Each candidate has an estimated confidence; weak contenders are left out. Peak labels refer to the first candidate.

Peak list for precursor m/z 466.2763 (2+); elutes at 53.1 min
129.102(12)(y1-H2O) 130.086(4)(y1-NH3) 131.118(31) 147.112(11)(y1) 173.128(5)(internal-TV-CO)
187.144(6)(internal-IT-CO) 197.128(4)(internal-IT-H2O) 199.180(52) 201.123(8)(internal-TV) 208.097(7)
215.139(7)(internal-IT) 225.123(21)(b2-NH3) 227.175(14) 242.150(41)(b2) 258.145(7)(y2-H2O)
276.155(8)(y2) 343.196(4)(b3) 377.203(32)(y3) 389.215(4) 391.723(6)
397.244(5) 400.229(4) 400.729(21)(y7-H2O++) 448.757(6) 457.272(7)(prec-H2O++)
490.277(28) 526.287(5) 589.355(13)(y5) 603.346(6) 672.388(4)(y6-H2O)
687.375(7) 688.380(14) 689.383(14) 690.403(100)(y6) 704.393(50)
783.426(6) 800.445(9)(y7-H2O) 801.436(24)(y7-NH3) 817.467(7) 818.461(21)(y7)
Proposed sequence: IQTVITEK
Probability: 0.99
PTMs: none | Formula: C41H74N10O14 | Precursor error: -0.6 ppm | Intensity explained: 58% | Cleavages seen: 6 of 7 | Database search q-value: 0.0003

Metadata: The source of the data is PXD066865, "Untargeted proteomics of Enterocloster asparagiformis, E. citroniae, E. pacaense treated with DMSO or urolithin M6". Experimental condition: material: cell lysate; treatment: vehicle (DMSO); time: 4 h. Digestion protease: trypsin. The data come from Orbitrap Fusion.